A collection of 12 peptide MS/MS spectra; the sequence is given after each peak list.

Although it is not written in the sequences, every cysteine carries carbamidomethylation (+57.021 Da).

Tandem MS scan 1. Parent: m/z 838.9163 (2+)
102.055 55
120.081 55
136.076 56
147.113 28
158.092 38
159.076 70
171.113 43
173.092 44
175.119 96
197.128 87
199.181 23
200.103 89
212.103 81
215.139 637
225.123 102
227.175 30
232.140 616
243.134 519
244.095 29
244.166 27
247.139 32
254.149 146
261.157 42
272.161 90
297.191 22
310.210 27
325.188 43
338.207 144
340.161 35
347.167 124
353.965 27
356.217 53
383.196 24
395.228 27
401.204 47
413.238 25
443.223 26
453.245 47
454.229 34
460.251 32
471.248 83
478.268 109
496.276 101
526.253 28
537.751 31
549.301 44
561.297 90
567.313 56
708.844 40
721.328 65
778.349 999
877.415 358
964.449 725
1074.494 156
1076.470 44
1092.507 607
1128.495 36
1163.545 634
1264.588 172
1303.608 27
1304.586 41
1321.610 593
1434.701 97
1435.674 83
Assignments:
m/z 175.12: y1 +R
m/z 232.14: y2 +G
m/z 347.17: y3 +D
m/z 460.25: y4 +I
m/z 561.30: y5 +T
m/z 721.33: y6 +C
m/z 778.35: y7 +G
m/z 877.42: y8 +V
m/z 964.45: y9 +S
m/z 1092.51: y10 +Q
m/z 1163.55: y11 +A
m/z 1264.59: y12 +T
m/z 1321.61: y13 +G
m/z 1434.70: y14 +L
m/z 243.13: b2 +EI
m/z 356.22: b3 +L
m/z 413.24: b4 +G
m/z 158.09: y1-NH3
m/z 443.22: y4-NH3
m/z 1074.49: y10-H2O
m/z 537.75: y10-H2O^2
m/z 1303.61: y13-H2O
m/z 1304.59: y13-NH3
m/z 708.84: y14-H2O^2
m/z 225.12: b2-H2O
m/z 338.21: b3-H2O
m/z 395.23: b4-H2O
m/z 496.28: b5-H2O
m/z 567.31: b6-H2O
m/z 102.06: a1
m/z 215.14: a2
m/z 159.08: int(GT)
m/z 171.11: int(LG)
m/z 173.09: int(TA)
m/z 199.18: int(IL-CO)
m/z 200.10: int(AQ)
m/z 227.18: int(IL)
m/z 254.15: int(LGT-H2O)
m/z 272.16: int(LGT)
Top hit: EILGTAQSVGCTIDGR
Confidence in the match: 99%
Bond coverage: 14 of 15
Protein: Large ribosomal subunit protein uL11 (rpl12, Q7ZUG1)
Position in protein: 131-146

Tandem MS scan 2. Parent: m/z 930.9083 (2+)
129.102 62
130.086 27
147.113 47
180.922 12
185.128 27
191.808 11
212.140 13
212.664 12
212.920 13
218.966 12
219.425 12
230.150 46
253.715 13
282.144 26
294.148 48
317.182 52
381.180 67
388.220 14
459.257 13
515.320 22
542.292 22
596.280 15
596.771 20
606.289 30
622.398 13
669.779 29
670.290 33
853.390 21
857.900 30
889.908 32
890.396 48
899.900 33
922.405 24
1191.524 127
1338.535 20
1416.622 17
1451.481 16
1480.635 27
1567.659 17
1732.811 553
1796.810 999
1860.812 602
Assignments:
m/z 147.11: y1 +K
m/z 294.15: y2 +M[Oxidation]
m/z 381.18: y3 +S
m/z 670.29: y6 +M[Oxidation]AA
m/z 185.13: b2 +LA
m/z 1191.52: b10
m/z 669.78: b11^2 +M[Oxidation]
m/z 1480.64: b13 +AA
m/z 1567.66: b14 +S
m/z 129.10: y1-H2O
m/z 130.09: y1-NH3
m/z 230.15: y2-CH4SO
m/z 317.18: y3-CH4SO
m/z 388.22: y4-CH4SO
m/z 459.26: y5-CH4SO
m/z 606.29: y6-CH4SO
m/z 1860.81: precursor
Top hit: LAEQAERYDDM[Oxidation]AASM[Oxidation]K
Confidence in the match: 90%
Bond coverage: 6 of 15
Protein: 14-3-3 protein beta/alpha-A (ywhaba, Q5PRD0)
Position in protein: 12-27

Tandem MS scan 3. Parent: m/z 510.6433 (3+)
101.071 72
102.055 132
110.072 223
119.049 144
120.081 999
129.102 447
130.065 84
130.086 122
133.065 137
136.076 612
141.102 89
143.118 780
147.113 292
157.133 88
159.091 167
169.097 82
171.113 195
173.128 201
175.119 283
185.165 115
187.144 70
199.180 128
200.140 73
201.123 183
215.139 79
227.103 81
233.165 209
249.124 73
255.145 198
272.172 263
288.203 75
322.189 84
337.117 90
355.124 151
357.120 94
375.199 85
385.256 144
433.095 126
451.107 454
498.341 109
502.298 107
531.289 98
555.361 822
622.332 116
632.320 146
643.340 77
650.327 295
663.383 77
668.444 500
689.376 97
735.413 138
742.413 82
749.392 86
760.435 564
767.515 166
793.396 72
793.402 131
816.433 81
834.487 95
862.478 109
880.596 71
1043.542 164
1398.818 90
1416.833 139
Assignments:
m/z 175.12: y1 +R
m/z 272.17: y2 +P
m/z 385.26: y3 +L
m/z 498.34: y4 +L
m/z 555.36: y5 +G
m/z 668.44: y6 +L
m/z 767.52: y7 +V
m/z 880.60: y8 +L
m/z 1416.83: y13
m/z 650.33: b6
m/z 862.48: b8 +LV
m/z 255.15: y2-NH3
m/z 1398.82: y13-H2O
m/z 632.32: b6-H2O
m/z 622.33: a6
m/z 834.49: a8
m/z 110.07: H immonium
Top hit: LPNSHTLVLGLLPR
Confidence in the match: 99%
Bond coverage: 9 of 13
Protein: Platelet-activating factor acetylhydrolase IB subunit alpha1 (pafah1b3, Q7ZTU4)
Position in protein: 128-141

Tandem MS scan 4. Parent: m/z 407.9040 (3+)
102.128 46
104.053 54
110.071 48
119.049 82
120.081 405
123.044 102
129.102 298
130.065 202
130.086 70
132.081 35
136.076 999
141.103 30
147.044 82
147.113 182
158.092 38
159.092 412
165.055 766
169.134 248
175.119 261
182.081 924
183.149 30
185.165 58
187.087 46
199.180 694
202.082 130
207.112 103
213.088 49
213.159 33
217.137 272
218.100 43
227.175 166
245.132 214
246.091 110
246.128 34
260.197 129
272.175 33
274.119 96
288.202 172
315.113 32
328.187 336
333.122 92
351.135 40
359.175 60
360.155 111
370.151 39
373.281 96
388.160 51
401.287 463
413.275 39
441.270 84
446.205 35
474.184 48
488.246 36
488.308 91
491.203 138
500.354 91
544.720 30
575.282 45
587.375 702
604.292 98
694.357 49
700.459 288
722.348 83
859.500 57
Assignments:
m/z 175.12: y1 +R
m/z 288.20: y2 +I
m/z 401.29: y3 +L
m/z 500.35: y4 +V
m/z 859.50: y7 +PDF
m/z 575.28: b5
m/z 722.35: b6 +F
m/z 158.09: y1-NH3
m/z 207.11: a2
m/z 694.36: a6
m/z 120.08: F immonium
Top hit: SFKPDFVLIR
Confidence in the match: 99%
Bond coverage: 6 of 9
Protein: Synapsin IIa (syn2a, F1R0A8)
Position in protein: 164-173

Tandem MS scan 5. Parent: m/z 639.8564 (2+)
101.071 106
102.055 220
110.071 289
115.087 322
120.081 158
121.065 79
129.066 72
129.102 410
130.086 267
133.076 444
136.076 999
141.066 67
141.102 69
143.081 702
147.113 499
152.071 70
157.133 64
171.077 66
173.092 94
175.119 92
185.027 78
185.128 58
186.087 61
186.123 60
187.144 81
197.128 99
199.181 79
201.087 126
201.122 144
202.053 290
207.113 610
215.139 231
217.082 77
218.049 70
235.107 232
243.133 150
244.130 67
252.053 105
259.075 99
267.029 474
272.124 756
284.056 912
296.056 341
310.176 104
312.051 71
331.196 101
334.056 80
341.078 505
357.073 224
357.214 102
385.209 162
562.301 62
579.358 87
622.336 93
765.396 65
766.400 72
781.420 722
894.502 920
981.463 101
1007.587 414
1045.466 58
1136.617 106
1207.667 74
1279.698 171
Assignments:
m/z 147.11: y1 +K
m/z 310.18: y2 +Y
m/z 579.36: y4 +RL
m/z 781.42: y6 +SD
m/z 894.50: y7 +L
m/z 1007.59: y8 +I
m/z 1207.67: y10 +AE
m/z 143.08: b2 +AA
m/z 272.12: b3 +E
m/z 385.21: b4 +I
m/z 129.10: y1-H2O
m/z 130.09: y1-NH3
m/z 115.09: a2
m/z 244.13: a3
m/z 357.21: a4
m/z 173.09: int(AE-CO)
m/z 201.09: int(AE)
m/z 201.12: int(LS)
m/z 215.14: int(EI-CO)
m/z 243.13: int(EI)
m/z 102.06: E immonium
m/z 136.08: Y immonium
Top hit: AAEILSDRLYK
Confidence in the match: 99%
Bond coverage: 8 of 10
Protein: Nebulin isoform X1 (neb, A0AC58GGB3)
Position in protein: 3138-3148

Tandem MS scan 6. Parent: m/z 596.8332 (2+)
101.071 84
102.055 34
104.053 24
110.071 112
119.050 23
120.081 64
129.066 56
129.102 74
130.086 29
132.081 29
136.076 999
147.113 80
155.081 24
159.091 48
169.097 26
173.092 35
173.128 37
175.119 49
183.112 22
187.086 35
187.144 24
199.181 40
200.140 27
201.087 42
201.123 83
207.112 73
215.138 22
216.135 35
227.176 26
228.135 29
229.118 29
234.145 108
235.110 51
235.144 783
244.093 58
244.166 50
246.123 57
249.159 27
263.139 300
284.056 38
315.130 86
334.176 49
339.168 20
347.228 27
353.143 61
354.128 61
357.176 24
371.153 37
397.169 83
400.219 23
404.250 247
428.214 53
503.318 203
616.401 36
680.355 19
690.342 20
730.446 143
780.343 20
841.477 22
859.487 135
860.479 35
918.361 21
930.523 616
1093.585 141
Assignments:
m/z 147.11: y1 +K
m/z 234.15: y2 +S
m/z 347.23: y3 +L
m/z 404.25: y4 +G
m/z 503.32: y5 +V
m/z 616.40: y6 +I
m/z 730.45: y7 +N
m/z 859.49: y8 +E
m/z 930.52: y9 +A
m/z 1093.59: y10 +Y
m/z 263.14: b2 +VY
m/z 334.18: b3 +A
m/z 690.34: b6 +ENI
m/z 129.10: y1-H2O
m/z 130.09: y1-NH3
m/z 216.14: y2-H2O
m/z 841.48: y8-H2O
m/z 235.14: a2
m/z 173.09: int(AE-CO)
m/z 173.13: int(LS-CO)
m/z 183.11: int(LS-H2O)
m/z 200.14: int(NI-CO)
m/z 201.09: int(AE)
m/z 201.12: int(LS)
m/z 207.11: int(YA-CO)
m/z 228.14: int(NI)
m/z 235.11: int(YA)
m/z 244.09: int(EN)
m/z 315.13: int(AEN)
m/z 339.17: int(ENI-H2O)
m/z 357.18: int(ENI)
m/z 428.21: int(AENI)
m/z 102.06: E immonium
m/z 136.08: Y immonium
Top hit: VYAENIVGLSK
Confidence in the match: 99%
Bond coverage: 10 of 10
Protein: Titin isoform X1 (ttn.2, A0AC58GHF7)
Position in protein: 21114-21124

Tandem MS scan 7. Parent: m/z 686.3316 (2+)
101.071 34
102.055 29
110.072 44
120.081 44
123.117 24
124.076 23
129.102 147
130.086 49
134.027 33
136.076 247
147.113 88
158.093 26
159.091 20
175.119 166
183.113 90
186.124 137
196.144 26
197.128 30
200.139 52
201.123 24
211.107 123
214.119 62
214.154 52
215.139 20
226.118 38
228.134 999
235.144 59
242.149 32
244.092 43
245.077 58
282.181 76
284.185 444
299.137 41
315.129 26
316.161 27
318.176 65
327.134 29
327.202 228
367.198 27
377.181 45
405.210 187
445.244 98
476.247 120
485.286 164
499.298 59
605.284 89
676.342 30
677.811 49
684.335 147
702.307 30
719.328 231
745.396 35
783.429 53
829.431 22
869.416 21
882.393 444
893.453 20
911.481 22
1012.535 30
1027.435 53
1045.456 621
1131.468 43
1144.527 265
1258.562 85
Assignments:
m/z 147.11: y1 +K
m/z 318.18: y3 +GN
m/z 405.21: y4 +S
m/z 476.25: y5 +A
m/z 605.28: y6 +E
m/z 719.33: y7 +N
m/z 882.39: y8 +Y
m/z 1045.46: y9 +Y
m/z 1144.53: y10 +V
m/z 1258.56: y11 +N
m/z 228.13: b2 +IN
m/z 327.20: b3 +V
m/z 129.10: y1-H2O
m/z 130.09: y1-NH3
m/z 702.31: y7-NH3
m/z 1027.44: y9-H2O
m/z 211.11: b2-NH3
m/z 200.14: a2
m/z 677.81: precursor-NH3^2
m/z 186.12: int(NV-CO)
m/z 214.12: int(NV)
m/z 244.09: int(NE)
m/z 299.14: int(YY-CO)
m/z 315.13: int(NEA)
m/z 327.13: int(YY)
m/z 377.18: int(NVY)
m/z 102.06: E immonium
m/z 136.08: Y immonium
Top hit: INVYYNEASGNK
Confidence in the match: 99%
Bond coverage: 10 of 11
Protein: Tubulin beta chain (tubb2, Q4VBI6)
Position in protein: 47-58

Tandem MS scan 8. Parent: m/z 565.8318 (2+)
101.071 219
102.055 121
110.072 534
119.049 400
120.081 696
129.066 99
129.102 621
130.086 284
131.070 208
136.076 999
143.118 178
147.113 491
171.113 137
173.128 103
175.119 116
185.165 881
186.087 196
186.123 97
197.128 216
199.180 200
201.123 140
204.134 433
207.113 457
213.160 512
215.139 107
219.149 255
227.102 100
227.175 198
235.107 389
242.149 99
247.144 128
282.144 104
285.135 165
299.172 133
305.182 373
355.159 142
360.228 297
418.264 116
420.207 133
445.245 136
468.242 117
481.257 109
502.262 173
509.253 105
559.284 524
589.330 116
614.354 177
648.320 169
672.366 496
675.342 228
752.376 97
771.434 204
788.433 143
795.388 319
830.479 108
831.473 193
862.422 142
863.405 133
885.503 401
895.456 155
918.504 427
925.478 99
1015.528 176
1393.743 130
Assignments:
m/z 147.11: y1 +K
m/z 204.13: y2 +G
m/z 445.25: y5 +PGS
m/z 502.26: y6 +G
m/z 559.28: y7 +G
m/z 672.37: y8 +I
m/z 771.43: y9 +V
m/z 918.50: y10 +F
m/z 213.16: b2 +VI
m/z 360.23: b3 +F
m/z 129.10: y1-H2O
m/z 130.09: y1-NH3
m/z 186.12: y2-H2O
m/z 185.17: a2
m/z 120.08: F immonium
Top hit: VIFVIGGPGSGK
Confidence in the match: 99%
Bond coverage: 8 of 11
Protein: Adenylate kinase isoenzyme 5 (ak5, A5PMF1)
Position in protein: 379-390

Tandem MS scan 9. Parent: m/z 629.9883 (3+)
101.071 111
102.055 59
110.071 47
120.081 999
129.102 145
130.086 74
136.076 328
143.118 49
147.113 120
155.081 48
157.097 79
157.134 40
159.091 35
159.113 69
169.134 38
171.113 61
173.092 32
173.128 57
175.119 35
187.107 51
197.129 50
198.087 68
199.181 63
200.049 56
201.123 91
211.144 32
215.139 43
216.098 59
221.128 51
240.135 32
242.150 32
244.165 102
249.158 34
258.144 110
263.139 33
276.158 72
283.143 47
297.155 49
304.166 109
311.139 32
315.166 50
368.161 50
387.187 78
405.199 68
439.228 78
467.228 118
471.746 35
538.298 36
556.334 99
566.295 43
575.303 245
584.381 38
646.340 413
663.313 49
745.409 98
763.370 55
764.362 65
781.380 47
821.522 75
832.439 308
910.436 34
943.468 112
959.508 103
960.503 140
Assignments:
m/z 147.11: y1 +K
m/z 276.16: y2 +E
m/z 405.20: y3 +E
m/z 575.30: y5 +GL
m/z 646.34: y6 +A
m/z 745.41: y7 +V
m/z 832.44: y8 +S
m/z 960.50: y9 +Q
m/z 157.10: b2 +VG
m/z 304.17: b3 +F
m/z 467.23: b4 +Y
m/z 566.30: b5 +V
m/z 781.38: b7 +NT
m/z 130.09: y1-NH3
m/z 258.14: y2-H2O
m/z 387.19: y3-H2O
m/z 315.17: y6-NH3^2
m/z 943.47: y9-NH3
m/z 471.75: y9-H2O^2
m/z 663.31: b6-NH3
m/z 763.37: b7-H2O
m/z 764.36: b7-NH3
m/z 910.44: b8-H2O
m/z 129.10: a2
m/z 538.30: a5
m/z 143.12: int(VA-CO)
m/z 159.11: int(SV-CO)
m/z 171.11: int(VA)
m/z 187.11: int(SV)
m/z 198.09: int(NT-H2O)
m/z 216.10: int(NT)
m/z 242.15: int(AGL)
m/z 263.14: int(YV)
m/z 283.14: int(FY-CO)
m/z 311.14: int(FY)
m/z 368.16: int(GFY)
m/z 101.07: Q immonium
m/z 102.06: E immonium
m/z 120.08: F immonium
m/z 136.08: Y immonium
Top hit: VGFYVNTFQSVAGLEEK
Confidence in the match: 99%
Bond coverage: 13 of 16
Protein: Myc box-dependent-interacting protein 1 (bin1a, A0A8M3B2G2)
Position in protein: 236-252

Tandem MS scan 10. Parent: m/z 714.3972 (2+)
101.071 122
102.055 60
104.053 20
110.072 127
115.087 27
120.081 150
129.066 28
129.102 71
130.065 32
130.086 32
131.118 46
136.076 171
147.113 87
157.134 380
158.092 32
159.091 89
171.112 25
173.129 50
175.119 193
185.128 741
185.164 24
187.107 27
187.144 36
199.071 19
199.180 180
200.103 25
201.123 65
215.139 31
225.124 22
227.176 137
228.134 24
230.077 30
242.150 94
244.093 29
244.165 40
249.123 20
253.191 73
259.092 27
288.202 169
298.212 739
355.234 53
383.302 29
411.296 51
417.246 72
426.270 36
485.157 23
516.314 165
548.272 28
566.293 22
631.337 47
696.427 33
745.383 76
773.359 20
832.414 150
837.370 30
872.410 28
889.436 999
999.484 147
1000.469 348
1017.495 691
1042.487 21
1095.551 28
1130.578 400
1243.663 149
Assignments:
m/z 175.12: y1 +R
m/z 288.20: y2 +I
m/z 417.25: y3 +E
m/z 516.31: y4 +V
m/z 631.34: y5 +D
m/z 745.38: y6 +N
m/z 832.41: y7 +S
m/z 889.44: y8 +G
m/z 1017.50: y9 +Q
m/z 1130.58: y10 +L
m/z 1243.66: y11 +L
m/z 185.13: b2 +AI
m/z 298.21: b3 +L
m/z 411.30: b4 +L
m/z 158.09: y1-NH3
m/z 872.41: y8-NH3
m/z 999.48: y9-H2O
m/z 1000.47: y9-NH3
m/z 157.13: a2
m/z 383.30: a4
m/z 199.18: int(IL-CO)
m/z 227.18: int(IL)
m/z 230.08: int(ND)
m/z 242.15: int(LQ)
m/z 355.23: int(LLQ)
m/z 101.07: Q immonium
m/z 102.06: E immonium
Top hit: AILLQGSNDVEIR
Confidence in the match: 99%
Bond coverage: 11 of 12
Protein: Collagen type II, alpha 1 (col2a1a, Q2LDA1)
Position in protein: 1414-1426

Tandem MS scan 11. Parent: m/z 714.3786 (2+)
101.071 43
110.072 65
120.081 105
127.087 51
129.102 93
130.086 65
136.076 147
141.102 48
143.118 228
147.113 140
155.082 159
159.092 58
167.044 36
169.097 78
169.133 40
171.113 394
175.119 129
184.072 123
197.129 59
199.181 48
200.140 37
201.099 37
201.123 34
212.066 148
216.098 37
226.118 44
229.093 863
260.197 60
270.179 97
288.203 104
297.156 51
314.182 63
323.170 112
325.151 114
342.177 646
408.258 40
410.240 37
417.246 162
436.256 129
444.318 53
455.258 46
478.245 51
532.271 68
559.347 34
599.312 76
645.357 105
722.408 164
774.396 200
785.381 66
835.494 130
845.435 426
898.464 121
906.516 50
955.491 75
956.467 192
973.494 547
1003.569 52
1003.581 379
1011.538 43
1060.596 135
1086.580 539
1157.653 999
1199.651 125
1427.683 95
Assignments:
m/z 175.12: y1 +R
m/z 288.20: y2 +L
m/z 417.25: y3 +E
m/z 532.27: y4 +D
m/z 645.36: y5 +L
m/z 774.40: y6 +E
m/z 845.44: y7 +A
m/z 973.49: y8 +Q
m/z 1086.58: y9 +L
m/z 229.09: b2 +NN
m/z 342.18: b3 +L
m/z 455.26: b4 +L
m/z 955.49: y8-H2O
m/z 956.47: y8-NH3
m/z 478.25: y8-H2O^2
m/z 212.07: b2-NH3
m/z 325.15: b3-NH3
m/z 201.10: a2
m/z 314.18: a3
m/z 101.07: Q immonium
Top hit: NNLLQAELDELR
Confidence in the match: 99%
Bond coverage: 10 of 11

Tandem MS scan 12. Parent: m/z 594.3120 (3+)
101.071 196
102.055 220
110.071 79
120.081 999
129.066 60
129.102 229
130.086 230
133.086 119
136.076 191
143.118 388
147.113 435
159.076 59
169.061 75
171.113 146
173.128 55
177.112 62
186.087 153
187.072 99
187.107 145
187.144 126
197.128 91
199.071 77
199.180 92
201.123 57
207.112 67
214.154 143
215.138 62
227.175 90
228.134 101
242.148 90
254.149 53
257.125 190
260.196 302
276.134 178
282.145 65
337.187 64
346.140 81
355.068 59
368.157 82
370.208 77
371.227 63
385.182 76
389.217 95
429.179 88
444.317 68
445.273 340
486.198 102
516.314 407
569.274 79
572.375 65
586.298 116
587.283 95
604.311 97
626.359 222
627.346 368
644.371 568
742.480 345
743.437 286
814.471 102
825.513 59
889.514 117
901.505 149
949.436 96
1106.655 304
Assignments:
m/z 147.11: y1 +K
m/z 260.20: y2 +I
m/z 445.27: y4 +GQ
m/z 516.31: y5 +A
m/z 644.37: y6 +Q
m/z 743.44: y7 +V
m/z 814.47: y8 +A
m/z 901.51: y9 +S
m/z 242.15: b2 +QL
m/z 389.22: b3 +F
m/z 604.31: b5 +QS
m/z 129.10: y1-H2O
m/z 130.09: y1-NH3
m/z 371.23: y3-NH3
m/z 627.35: y6-NH3
m/z 586.30: b5-H2O
m/z 587.28: b5-NH3
m/z 949.44: b8-H2O
m/z 101.07: a1
m/z 214.15: a2
m/z 129.07: int(AG)
m/z 143.12: int(AV-CO)
m/z 159.08: int(SA)
m/z 171.11: int(AV)
m/z 186.09: int(GQ)
m/z 228.13: int(VQ)
m/z 257.13: int(QAG)
m/z 276.13: int(FQ)
m/z 370.21: int(AVQA)
m/z 385.18: int(QAGQ)
m/z 102.06: E immonium
m/z 120.08: F immonium
Top hit: QLFQSFESAVQAGQIK
Confidence in the match: 99%
Bond coverage: 11 of 15
Protein: Plectin isoform X1 (plecb, A0A8M9PDC8)
Position in protein: 1739-1754

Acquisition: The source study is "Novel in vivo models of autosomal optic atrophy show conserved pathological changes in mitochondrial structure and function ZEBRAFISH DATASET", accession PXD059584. The sample under study is from Danio rerio. The proteins had been digested by trypsin. Note that the instrument was Q Exactive. Fragments with a clear isotope pattern were recalculated as singly charged ions.